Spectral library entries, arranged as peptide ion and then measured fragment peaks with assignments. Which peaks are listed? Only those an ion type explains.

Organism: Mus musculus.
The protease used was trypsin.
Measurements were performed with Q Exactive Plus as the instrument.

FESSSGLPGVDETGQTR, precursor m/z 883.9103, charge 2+
175.119: 3 y1
249.123: 7 a2
277.118: 11 b2
346.144: 2 b3-H2O
364.150: 3 b3
369.173: 2 internal-PGVD
520.209: 2 b5-H2O
530.256: 7 y10(2+)
562.290: 3 y5
691.339: 9 y6
806.358: 7 y7
905.436: 2 y8
962.465: 5 y9
1041.487: 2 y10-H2O
1059.505: 100 y10
1172.586: 2 y11
1229.599: 11 y12
1316.628: 5 y13
1490.709: 3 y15
Match confidence: 0.99

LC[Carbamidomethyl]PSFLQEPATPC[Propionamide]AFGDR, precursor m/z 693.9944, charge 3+
175.119: 58 y1
270.144: 11 internal-PAT
274.121: 13 b2
314.149: 13 internal-PSF-H2O
332.160: 13 internal-PSF
347.165: 8 y3
418.688: 31 y7(2+)
445.244: 13 internal-PSFL
494.233: 8 y4
565.271: 28 y5
573.302: 13 internal-PSFLQ
587.256: 9 b5-H2O
605.269: 21 b5
739.318: 24 y6
836.370: 100 y7
937.424: 13 y8
1008.459: 7 y9
1105.500: 48 y10
Match confidence: 0.90

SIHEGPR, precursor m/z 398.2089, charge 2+
60.045: 3 a1
70.066: 6 imm. P
84.045: 2 imm. E-H2O
86.097: 14 imm. L/I
102.055: 4 imm. E
110.071: 44 imm. H
112.087: 2 imm. R-NH3
155.081: 2 internal-GP
158.092: 1 y1-NH3
173.128: 57 a2
175.118: 7 y1
201.122: 4 b2
239.113: 3 internal-HE-CO
249.097: 2 internal-HE-H2O
251.149: 2 internal-IH
255.144: 2 y2-NH3
267.108: 8 internal-HE
272.170: 2 y2
289.144: 1 y5-H2O(2+)
298.150: 100 y5(2+)
312.165: 2 y3-NH3
320.170: 8 b3-H2O
324.128: 1 internal-HEG
329.192: 31 y3
338.181: 8 b3
354.691: 5 y6(2+)
389.201: 1 p-H2O(2+)
440.224: 3 y4-H2O
441.206: 1 y4-NH3
458.234: 36 y4
467.222: 1 b4
578.266: 2 y5-NH3
595.292: 34 y5
Match confidence: 0.99

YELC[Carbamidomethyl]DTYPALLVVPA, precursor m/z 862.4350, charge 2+
136.076: 8 imm. Y
169.097: 3 y2-H2O
187.107: 100 y2
197.128: 3 internal-VP
213.160: 3 internal-LV
282.181: 8 internal-PAL
286.176: 7 y3
293.113: 10 b2
395.264: 4 internal-PALL
494.330: 7 internal-PALLV
593.404: 4 internal-PALLVV
782.301: 3 b6
927.354: 7 b7-H2O
945.366: 14 b7
1095.433: 2 b9-H2O
1113.452: 17 b9
1226.532: 13 b10
Match confidence: 0.99